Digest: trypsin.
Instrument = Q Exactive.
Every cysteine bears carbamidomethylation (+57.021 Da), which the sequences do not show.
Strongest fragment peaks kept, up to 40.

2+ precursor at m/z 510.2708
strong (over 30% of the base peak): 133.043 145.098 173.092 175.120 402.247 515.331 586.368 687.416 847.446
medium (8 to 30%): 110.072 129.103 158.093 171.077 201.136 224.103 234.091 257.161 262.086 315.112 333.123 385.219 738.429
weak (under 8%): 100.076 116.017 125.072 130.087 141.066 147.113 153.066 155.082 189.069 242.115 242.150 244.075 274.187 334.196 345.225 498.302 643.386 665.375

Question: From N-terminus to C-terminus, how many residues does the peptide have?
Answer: Peptide length = 10 residues.

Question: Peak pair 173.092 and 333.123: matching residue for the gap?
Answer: Gap 160.031: cysteine (C) with carbamidomethylation, residue mass 160.031.

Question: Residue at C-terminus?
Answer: Arginine, i.e. R.

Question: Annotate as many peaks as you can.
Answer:
175.120 y1 +R
274.187 y2 +V
345.225 y3 +A
402.247 y4 +G
515.331 y5 +L
586.368 y6 +A
687.416 y7 +T
847.446 y8 +C
173.092 b2 +TA
333.123 b3 +C
158.093 y1-NH3
257.161 y2-NH3
385.219 y4-NH3
498.302 y5-NH3
155.082 b2-H2O
315.112 b3-H2O
145.098 a2
234.091 internal-CT-CO
242.150 internal-ALG
244.075 internal-CT-H2O
262.086 internal-CT
133.043 immonium C(cam)

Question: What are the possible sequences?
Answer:
  TACTALGAVR 0.99

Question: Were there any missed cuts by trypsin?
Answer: No, none.

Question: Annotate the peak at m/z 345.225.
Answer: m/z: 345.225 | Ion: y3 | Description: the last 3 residues (AVR), charge 1+

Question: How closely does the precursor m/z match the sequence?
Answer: The mass error is +4.0 ppm, as the calculated m/z is 510.2688.

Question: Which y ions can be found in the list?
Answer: y1, y2, y3, y4, y5, y6, y7 and y8.